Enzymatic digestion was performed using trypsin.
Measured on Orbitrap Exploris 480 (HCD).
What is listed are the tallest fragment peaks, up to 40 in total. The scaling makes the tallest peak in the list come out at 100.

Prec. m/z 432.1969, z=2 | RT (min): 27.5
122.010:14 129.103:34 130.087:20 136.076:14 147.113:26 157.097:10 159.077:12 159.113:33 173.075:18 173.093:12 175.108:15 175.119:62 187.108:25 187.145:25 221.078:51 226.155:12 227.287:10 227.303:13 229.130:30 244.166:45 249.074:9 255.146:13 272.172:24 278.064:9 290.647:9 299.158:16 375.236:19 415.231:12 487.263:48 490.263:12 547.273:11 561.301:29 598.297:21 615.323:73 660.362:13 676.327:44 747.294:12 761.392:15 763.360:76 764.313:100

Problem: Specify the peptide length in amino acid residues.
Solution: The peptide has 7 residues.

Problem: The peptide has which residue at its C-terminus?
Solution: It is arginine (R).

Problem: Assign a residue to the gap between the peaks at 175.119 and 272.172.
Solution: They sit 97.053 apart, and that matches proline (P) (residue mass 97.053).

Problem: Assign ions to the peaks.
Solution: 175.119 is y1; 272.172 is y2; 487.263 is y4; 615.323 is y5; 764.313 is y6; 249.074 is b2; 255.146 is y2-NH3; 598.297 is y5-NH3; 299.158 is y5-H2O++; 747.294 is y6-NH3; 221.078 is a2; 278.064 is internal C(mmts)Q

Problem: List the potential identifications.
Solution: VC(mmts)QNTPR (0.99)

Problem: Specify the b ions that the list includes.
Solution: b2.